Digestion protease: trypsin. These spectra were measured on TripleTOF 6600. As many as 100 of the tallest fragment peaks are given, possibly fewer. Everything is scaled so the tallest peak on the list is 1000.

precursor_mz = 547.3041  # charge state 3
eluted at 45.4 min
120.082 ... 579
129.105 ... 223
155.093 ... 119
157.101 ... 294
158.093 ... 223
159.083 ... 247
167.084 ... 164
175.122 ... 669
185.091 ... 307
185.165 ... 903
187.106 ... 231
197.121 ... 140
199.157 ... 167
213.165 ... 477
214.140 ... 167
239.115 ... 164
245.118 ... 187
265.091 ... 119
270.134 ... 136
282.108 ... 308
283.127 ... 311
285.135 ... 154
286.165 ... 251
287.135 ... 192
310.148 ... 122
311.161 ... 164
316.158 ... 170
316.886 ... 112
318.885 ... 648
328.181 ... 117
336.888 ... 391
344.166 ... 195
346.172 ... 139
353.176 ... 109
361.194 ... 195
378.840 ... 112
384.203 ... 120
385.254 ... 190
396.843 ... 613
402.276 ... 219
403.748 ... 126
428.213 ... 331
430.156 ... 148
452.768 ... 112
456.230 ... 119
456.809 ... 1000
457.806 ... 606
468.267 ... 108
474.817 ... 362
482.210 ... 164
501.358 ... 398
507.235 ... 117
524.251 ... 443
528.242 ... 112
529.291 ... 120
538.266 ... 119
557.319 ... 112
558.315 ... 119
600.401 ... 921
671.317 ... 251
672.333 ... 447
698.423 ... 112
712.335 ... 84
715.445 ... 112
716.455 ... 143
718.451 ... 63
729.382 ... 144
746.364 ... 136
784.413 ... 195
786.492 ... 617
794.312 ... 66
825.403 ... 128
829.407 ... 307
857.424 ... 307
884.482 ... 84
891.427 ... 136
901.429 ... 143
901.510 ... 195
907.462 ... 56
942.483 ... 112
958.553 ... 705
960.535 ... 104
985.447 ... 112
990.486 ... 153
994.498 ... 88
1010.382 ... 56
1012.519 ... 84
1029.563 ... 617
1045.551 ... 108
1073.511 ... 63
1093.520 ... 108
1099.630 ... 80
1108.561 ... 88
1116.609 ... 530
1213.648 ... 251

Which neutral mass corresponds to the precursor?
1638.890 Da = 3 × (m/z − 1.00728).

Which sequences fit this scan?
VLVDPSAGDADVVVKR - 99%

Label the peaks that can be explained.
y1-NH3	158.093
y1	175.122
a2	185.165
y3-NH3	385.254
y3	402.276
y4	501.358
y6-NH3	698.423
y6	715.445
y7	786.492
y8-NH3	884.482
y8	901.510
b10-H2O	907.462
y10	1029.563
y11	1116.609
y12	1213.648

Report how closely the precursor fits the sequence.
The mass error is -2.2 ppm, as the calculated m/z is 547.3053.